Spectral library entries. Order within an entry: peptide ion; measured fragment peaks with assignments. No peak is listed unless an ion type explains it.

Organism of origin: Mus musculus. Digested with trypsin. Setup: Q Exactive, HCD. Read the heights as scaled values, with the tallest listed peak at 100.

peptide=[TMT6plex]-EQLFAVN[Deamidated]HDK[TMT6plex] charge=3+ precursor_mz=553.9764
101.0715 ... 5 [Q immonium]
102.0555 ... 7 [E immonium]
110.0718 ... 55 [H immonium]
120.0812 ... 84 [F immonium]
225.0983 ... 19 [int. N[Deamidated]H-28]
230.1704 ... 83 [cleaved tag]
253.0934 ... 12 [int. N[Deamidated]H]
314.6848 ... 39 [y3^2+]
331.2184 ... 6 [a1]
359.2130 ... 25 [b1]
363.1930 ... 21 [y4-18^2+]
368.1203 ... 5 [int. N[Deamidated]HD]
372.1974 ... 9 [y4^2+]
376.2760 ... 100 [y1]
412.7273 ... 7 [y5-18^2+]
459.2762 ... 8 [a2]
473.2943 ... 5 [y2-18]
487.2720 ... 84 [b2]
491.3032 ... 88 [y2]
547.9716 ... 5 [parent-18^3+]
572.3606 ... 21 [a3]
600.3559 ... 99 [b3]
628.3617 ... 37 [y3]
719.4301 ... 10 [a4]
725.3787 ... 7 [y4-18]
726.3638 ... 4 [y4-17]
743.3895 ... 18 [y4]
747.4242 ... 56 [b4]
790.4674 ... 5 [a5]
818.4611 ... 43 [b5]
917.5318 ... 5 [b6]
1032.5562 ... 4 [b7]
Certainty: 99%

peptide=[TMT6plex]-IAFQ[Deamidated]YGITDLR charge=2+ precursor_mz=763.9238
112.0873 ... 3 [R-17 immonium]
120.0811 ... 3 [F immonium]
136.0759 ... 6 [Y immonium]
143.1182 ... 1 [int. GI-28]
157.1087 ... 2 [y1-18]
158.0926 ... 9 [y1-17]
171.1128 ... 1 [int. GI]
175.1192 ... 33 [y1]
191.1181 ... 1 [int. AF-28]
217.0820 ... 1 [int. TD]
219.1133 ... 2 [int. AF]
230.1704 ... 62 [cleaved tag]
270.1927 ... 3 [y2-18]
271.1767 ... 11 [y2-17]
288.2032 ... 100 [y2]
315.2596 ... 18 [a1]
330.1659 ... 1 [int. ITD]
343.2546 ... 23 [b1]
348.1560 ... 1 [int. AFQ[Deamidated]]
386.2040 ... 2 [y3-17]
386.2968 ... 2 [a2]
403.2297 ... 1 [y3]
414.2919 ... 18 [b2]
487.2504 ... 1 [y4-17]
533.3662 ... 3 [a3]
561.3604 ... 11 [b3]
662.4085 ... 4 [a4]
674.3825 ... 1 [y6]
690.4024 ... 21 [b4]
825.4730 ... 2 [a5]
837.4456 ... 5 [y7]
853.4667 ... 6 [b5]
910.4877 ... 14 [b6]
966.4874 ... 1 [y8]
995.5740 ... 1 [a7]
1023.5779 ... 2 [b7]
1113.5575 ... 2 [y9]
1184.5955 ... 4 [y10]
1239.6459 ... 5 [b9]
Certainty: 99%

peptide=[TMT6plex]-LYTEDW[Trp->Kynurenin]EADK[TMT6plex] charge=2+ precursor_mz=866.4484
136.0758 ... 2 [Y immonium]
230.1703 ... 100 [cleaved tag]
315.2594 ... 21 [a1]
343.2543 ... 28 [b1]
376.2757 ... 46 [y1]
478.3236 ... 6 [a2]
491.3027 ... 5 [y2]
506.3178 ... 13 [b2]
562.3394 ... 11 [y3]
607.3657 ... 6 [b3]
691.3823 ... 4 [y4]
708.4161 ... 2 [a4]
736.4062 ... 6 [b4]
851.4351 ... 15 [b5]
857.4362 ... 2 [parent-18^2+]
864.4316 ... 7 [y5-17]
881.4583 ... 8 [y5]
996.4815 ... 4 [y6]
1041.5107 ... 3 [b6]
1125.5232 ... 2 [y7]
1170.5499 ... 4 [b7]
1226.5770 ... 2 [y8]
1356.6168 ... 3 [b9]
1389.6387 ... 3 [y9]
Certainty: 90%